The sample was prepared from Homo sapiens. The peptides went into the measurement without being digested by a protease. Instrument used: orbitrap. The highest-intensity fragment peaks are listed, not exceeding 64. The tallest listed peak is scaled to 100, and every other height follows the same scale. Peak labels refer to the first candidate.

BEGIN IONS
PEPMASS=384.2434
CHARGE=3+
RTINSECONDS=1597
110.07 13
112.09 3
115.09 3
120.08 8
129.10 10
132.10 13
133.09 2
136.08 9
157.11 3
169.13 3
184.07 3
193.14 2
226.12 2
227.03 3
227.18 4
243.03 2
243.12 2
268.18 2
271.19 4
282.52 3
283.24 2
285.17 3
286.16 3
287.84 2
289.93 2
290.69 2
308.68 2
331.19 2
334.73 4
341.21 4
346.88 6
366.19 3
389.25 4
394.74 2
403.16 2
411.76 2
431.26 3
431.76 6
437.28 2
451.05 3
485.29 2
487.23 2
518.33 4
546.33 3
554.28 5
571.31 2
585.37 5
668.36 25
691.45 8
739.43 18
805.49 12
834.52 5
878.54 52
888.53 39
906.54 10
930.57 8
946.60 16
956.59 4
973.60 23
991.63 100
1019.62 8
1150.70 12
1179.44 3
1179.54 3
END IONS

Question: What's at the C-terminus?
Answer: Leucine or isoleucine, written L/I.

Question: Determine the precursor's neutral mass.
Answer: Taking the proton mass 1.00728 off the m/z and then multiplying by 3 gives 1149.708 Da.

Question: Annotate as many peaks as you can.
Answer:
110.07 → H immonium
112.09 → R-NH3 immonium
132.10 → y1+
157.11 → b2++
227.18 → y2-H2O+
394.74 → b6-NH3++
546.33 → b4-NH3+
691.45 → b5+
805.49 → b6+
878.54 → a7+
888.53 → b7-H2O+
906.54 → b7+
991.63 → a8+
1019.62 → b8+

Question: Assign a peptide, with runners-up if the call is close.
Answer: RRHIKNTLI (confidence 0.99)